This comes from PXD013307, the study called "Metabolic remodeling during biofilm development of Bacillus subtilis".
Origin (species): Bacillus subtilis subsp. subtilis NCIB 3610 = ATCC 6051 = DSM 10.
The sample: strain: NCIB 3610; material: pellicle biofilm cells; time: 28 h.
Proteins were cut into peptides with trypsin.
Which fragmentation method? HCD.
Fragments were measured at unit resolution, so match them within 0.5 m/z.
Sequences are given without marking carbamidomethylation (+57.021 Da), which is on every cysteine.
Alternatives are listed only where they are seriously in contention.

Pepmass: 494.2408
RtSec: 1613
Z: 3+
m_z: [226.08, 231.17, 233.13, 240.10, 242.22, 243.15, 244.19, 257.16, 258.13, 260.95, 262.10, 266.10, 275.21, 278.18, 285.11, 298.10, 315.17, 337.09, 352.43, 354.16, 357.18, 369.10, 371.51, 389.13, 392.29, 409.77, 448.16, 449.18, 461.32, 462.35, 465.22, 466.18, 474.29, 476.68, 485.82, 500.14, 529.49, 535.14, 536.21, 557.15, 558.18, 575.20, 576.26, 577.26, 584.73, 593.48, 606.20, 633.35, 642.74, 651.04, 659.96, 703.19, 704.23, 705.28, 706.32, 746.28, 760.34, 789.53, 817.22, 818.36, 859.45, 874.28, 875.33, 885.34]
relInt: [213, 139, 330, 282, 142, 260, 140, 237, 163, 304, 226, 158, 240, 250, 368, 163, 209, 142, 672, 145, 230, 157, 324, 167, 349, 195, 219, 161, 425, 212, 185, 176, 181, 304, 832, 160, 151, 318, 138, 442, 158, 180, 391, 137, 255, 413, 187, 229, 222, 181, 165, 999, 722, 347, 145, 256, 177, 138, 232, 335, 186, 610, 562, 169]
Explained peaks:
275.21 → y2 +KK
461.32 → y3 +W
576.26 → y4 +D
818.36 → y6 +LE
409.77 → y6 2+
474.29 → y7 2+ +E
278.18 → b2 +YN
257.16 → y2-H2O
389.13 → b3-NH3 or b6 2+
577.26 → y4 iso1
Assignment: YNQQELEDWKK - firm
Modified residues: none
Chemical formula: C66H97N17O22
Precursor mass error: +0.8 ppm
Taxon: Bacillus subtilis